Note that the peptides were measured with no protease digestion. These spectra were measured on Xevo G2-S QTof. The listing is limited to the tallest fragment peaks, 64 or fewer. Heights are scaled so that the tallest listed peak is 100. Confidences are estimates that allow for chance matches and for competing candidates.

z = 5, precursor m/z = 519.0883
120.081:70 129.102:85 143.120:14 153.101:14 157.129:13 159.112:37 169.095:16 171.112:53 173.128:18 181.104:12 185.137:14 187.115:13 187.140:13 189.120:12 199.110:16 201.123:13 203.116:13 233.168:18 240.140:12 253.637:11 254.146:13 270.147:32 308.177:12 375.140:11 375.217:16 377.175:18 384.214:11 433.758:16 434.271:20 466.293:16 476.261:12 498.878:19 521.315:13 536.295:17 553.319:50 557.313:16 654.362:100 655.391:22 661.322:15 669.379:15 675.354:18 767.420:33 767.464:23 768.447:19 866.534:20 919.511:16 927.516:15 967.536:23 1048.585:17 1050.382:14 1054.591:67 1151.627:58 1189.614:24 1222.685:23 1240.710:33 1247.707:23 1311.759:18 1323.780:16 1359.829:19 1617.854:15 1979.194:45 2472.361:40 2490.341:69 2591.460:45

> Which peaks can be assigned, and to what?
y3 = 466.293 | y4 = 553.319 | y5 = 654.362 | y6 = 767.420 | y6²⁺ = 384.214 | y7 = 866.534 | y7²⁺ = 433.758 | y8 = 967.536 | y9 = 1054.591 | y11 = 1240.710 | y12 = 1311.759 | y23 = 2490.341 | y23⁵⁺ = 498.878 | b2 = 199.110 | b3 = 270.147 | b5²⁺ = 253.637 | y4-NH3 = 536.295 | y6-H2O²⁺ = 375.217 | y11-H2O = 1222.685 | y23-H2O = 2472.361 | b2-H2O = 181.104 | a2 = 171.112 | p = 2591.460 | PA internal = 169.095 | SL-CO internal = 173.128 | SL internal = 201.123 | AVH internal = 308.177 | PAVHA internal = 476.261 | imm(F) = 120.081

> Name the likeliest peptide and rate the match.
{"TPAVHASLDKFLASVSTVLTSKYR": "99%"}